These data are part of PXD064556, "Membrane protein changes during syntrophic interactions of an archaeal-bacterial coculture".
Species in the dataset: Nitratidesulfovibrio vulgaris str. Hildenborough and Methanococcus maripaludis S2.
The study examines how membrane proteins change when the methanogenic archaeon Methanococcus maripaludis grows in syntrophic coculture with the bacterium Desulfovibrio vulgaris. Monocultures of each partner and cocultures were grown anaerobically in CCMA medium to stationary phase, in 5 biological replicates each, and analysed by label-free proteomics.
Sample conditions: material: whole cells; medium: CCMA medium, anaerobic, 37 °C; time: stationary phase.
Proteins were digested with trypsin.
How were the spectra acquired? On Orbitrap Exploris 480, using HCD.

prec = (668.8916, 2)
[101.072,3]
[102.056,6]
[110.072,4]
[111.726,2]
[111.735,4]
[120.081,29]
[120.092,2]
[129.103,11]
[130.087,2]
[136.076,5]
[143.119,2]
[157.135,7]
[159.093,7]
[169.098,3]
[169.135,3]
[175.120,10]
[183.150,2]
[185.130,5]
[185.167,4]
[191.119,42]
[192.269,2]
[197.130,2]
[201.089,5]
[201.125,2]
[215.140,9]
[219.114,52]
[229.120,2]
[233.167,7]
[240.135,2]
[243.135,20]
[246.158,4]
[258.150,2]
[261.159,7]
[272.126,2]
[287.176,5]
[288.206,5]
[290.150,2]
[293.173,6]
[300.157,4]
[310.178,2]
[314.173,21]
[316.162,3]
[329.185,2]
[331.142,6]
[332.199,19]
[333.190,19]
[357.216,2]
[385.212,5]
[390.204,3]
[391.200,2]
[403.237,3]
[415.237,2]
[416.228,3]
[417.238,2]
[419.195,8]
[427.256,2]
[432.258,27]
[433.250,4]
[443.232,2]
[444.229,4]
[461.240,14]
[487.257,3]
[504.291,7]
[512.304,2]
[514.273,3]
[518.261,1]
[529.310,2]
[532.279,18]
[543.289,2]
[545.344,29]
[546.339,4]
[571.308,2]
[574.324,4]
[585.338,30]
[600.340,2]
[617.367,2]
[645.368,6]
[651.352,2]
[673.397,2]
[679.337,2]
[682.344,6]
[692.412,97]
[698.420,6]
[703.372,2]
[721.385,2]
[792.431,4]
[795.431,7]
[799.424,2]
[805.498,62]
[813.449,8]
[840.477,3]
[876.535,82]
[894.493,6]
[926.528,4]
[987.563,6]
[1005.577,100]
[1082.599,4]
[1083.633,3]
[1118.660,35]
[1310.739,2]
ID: AFIEAIFLVSAR [0.99]
Mods: none
Elemental formula: C64H101N15O16
Precursor mass error: +10.1 ppm
Share of listed intensity explained: 75%
Bond coverage: 10 of 11
Species: Nitratidesulfovibrio vulgaris
Neutral mass: 1335.769 Da
Order not shown by the fragments: A1-F2
Identified fragments: y(9) 1005.577 | y(6) 692.412 | y(8) 876.535 | y(7) 805.498 | b(2) 219.114 | a(2) 191.119 | y(10) 1118.660 | y(5) 545.344 | imm F 120.081 | y(4) 432.258 | int. IEA 314.173 | int. IE 243.135 | b(3) 332.199 | y(3) 333.190 | b(5) 532.279 | b(4) 461.240 | y(1) 175.120 | int. IE-CO 215.140 | int. AI-CO 157.135 | int. FI-CO 233.167 | int. FI 261.159 | y(9)-H2O 987.563 | b(6) 645.368 | imm E 102.056 | int. EA 201.089 | int. AI 185.130 | a(4) 433.250 | y(2) 246.158 | b(7) 792.431 | b(5)-H2O 514.273 | y(3)-NH3 316.162 | int. FIE 390.204 | a(6) 617.367 | b(4)-H2O 443.232 | int. IEAI 427.256